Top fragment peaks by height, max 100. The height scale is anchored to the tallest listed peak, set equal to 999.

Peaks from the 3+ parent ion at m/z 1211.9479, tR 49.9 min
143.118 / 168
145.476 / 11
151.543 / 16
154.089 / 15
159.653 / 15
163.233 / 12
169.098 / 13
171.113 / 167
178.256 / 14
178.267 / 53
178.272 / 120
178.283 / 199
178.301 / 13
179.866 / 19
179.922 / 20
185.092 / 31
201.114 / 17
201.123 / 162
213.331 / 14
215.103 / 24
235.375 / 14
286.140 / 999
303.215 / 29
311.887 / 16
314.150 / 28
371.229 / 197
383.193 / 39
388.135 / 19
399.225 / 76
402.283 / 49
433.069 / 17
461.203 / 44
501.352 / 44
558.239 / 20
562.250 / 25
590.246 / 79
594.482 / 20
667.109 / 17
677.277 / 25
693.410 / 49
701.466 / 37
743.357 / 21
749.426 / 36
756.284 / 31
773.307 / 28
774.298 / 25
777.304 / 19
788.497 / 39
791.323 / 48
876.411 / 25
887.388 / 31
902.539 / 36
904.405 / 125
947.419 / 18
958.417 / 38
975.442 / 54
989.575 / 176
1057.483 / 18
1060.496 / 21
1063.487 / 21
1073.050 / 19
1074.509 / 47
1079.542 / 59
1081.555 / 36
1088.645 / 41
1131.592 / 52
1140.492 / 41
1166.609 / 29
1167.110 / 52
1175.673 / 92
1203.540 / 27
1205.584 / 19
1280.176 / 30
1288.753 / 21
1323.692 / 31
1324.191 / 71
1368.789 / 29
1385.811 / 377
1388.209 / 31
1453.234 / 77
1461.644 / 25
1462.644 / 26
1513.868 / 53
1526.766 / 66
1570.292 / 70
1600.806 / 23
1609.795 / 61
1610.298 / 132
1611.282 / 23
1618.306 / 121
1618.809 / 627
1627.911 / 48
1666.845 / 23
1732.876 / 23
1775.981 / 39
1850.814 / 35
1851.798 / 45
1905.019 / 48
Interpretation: AVDIPSFEESNIAVEEEFNQPLSVSNSSLVVRK (prob. 99%)
Theoretical neutral mass: 3632.8210 Da; Mass error: +0.2 ppm; Neutral mass: 3632.822 Da; Stretches of unproven order: A1-V2, P5-E8, N11-I12, A13-V14, E15-F18, S28-L29, R32-K33
Ion assignments:
mz,ion
286.140,b3
1385.811,y13
371.229,a4
989.575,y9
143.118,a2
171.113,b2
201.123,internal LS
1610.298,y29-NH3²⁺ iso1
1618.306,y29²⁺
1175.673,y11
590.246,internal PSFEE
399.225,b4
1324.191,y24²⁺ iso1
1609.795,y29-NH3²⁺
1513.868,y14
1167.110,y21²⁺ iso1
693.410,y13²⁺
402.283,y3
1627.911,y15
501.352,y4
461.203,internal PSFE
1088.645,y10
788.497,y7
701.466,y6
902.539,y8
1081.555,y19²⁺
185.092,internal PS
1388.209,y25²⁺
1323.692,y24²⁺
1280.176,y23²⁺
1368.789,y13-NH3
1166.609,y21²⁺
303.215,y2
677.277,internal PSFEES
215.103,internal VD
1288.753,y12
1073.050,y19-NH3²⁺
388.135,internal EEE
1057.483,b10-H2O

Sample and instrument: The study covers Homo sapiens and Mus musculus. The protease used was trypsin. MS/MS on Orbitrap Fusion Lumos, fragmentation by HCD.